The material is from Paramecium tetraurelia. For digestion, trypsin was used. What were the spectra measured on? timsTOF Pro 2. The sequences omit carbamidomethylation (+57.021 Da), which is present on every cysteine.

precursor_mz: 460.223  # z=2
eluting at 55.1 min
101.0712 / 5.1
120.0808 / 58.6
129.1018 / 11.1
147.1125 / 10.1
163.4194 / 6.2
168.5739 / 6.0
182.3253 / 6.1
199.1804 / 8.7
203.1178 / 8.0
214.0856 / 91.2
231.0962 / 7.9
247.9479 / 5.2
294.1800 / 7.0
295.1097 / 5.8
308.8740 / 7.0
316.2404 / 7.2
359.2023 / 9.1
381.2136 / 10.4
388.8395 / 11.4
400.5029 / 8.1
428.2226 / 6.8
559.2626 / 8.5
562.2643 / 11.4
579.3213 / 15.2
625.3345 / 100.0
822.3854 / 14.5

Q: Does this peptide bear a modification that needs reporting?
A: Yes, as follows: oxidation on M2.

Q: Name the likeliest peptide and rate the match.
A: FM(+15.99)PFSFK
Conf.: fairly confident

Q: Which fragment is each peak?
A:
y1+	147.1125
y2+	294.1800
y3+	381.2136
y5+	625.3345
b2+	295.1097
y1-H2O+	129.1018
b5-CH4SO+	562.2643
precursor-CH4SO++	428.2226
immonium F	120.0808